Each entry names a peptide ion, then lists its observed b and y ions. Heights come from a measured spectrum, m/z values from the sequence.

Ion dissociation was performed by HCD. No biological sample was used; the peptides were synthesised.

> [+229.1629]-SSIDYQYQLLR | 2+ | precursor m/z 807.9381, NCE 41
175.119 59 y1
288.203 7 y2
317.202 19 b1
401.287 7 y3
404.234 23 b2
517.318 12 b3
529.346 6 y4
632.345 100 b4
692.409 8 y5
795.409 31 b5
820.468 4 y6
923.467 37 b6
983.531 40 y7
1086.531 9 b7
1098.558 5 y8
1211.642 3 y9
1214.589 3 b8
1298.674 4 y10
1440.757 3 b10

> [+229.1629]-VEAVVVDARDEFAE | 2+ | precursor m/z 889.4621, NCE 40
148.060 7 y1
219.098 4 y2
329.239 32 b1
458.281 43 b2
529.318 49 b3
628.387 61 b4
642.361 6 b10++
706.883 3 b11++
727.455 40 b5
780.417 2 b12++
826.524 11 b6
837.374 100 y7
941.551 19 b7
952.401 3 y8
1012.588 3 b8
1051.469 4 y9
1150.537 6 y10
1249.606 2 y11
1320.643 7 y12
1449.686 3 y13

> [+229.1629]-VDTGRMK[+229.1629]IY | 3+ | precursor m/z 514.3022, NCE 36
182.081 6 y1
295.165 4 y2
329.239 10 b1
379.722 10 b5++
444.266 73 b2
498.797 3 y6++
545.313 12 b3
549.321 100 y7++
602.335 14 b4
606.834 12 y8++
652.423 15 y3
783.464 16 y4
889.476 5 b6

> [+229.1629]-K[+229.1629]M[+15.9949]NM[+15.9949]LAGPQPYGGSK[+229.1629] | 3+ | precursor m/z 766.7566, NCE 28
294.218 1 b1++
376.276 6 y1
419.237 35 y6++
424.757 2 b3++
463.308 5 y2
483.266 1 y7++
498.275 5 b4++
520.329 10 y3
531.793 16 y8++
554.817 17 b5++
560.303 14 y9++
577.351 36 y4
587.428 2 b1
590.335 32 b6++
595.822 5 y10++
618.846 24 b7++
731.402 77 b9++
740.414 29 y5
837.467 100 y6
861.460 5 b11++
889.970 1 b12++
965.525 3 y7
1062.578 8 y8
1119.600 12 y9
1179.663 4 b6
1190.637 3 y10
1236.684 3 b7
1461.796 2 b9

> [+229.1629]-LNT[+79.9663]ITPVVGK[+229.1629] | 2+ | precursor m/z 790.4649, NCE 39
343.254 71 b1
364.747 2 y5++
376.276 30 y1
433.297 78 y2
457.297 49 b2
532.366 48 y3
631.434 7 y4
728.487 100 y5
829.534 32 y6
942.619 14 y7

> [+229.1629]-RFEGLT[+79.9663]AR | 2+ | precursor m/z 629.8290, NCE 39
175.119 100 y1
246.156 47 y2
386.271 24 b1
416.748 4 b5++
662.382 16 b3
719.404 10 b4
832.488 8 b5

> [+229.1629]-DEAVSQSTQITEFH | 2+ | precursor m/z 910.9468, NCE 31
156.077 100 y1
303.145 58 y2
345.197 10 b1
432.188 13 y3
474.240 12 b2
533.235 27 y4
545.277 17 b3
644.345 39 b4
646.320 8 y5
731.377 12 b5
774.378 2 y6
859.436 18 b6
875.426 2 y7
946.468 11 b7
962.458 3 y8
1047.516 10 b8
1175.574 21 b9
1177.548 3 y10
1276.617 1 y11
1288.658 14 b10
1347.654 1 y12
1389.706 7 b11
1476.697 1 y13
1518.749 12 b12
1665.817 9 b13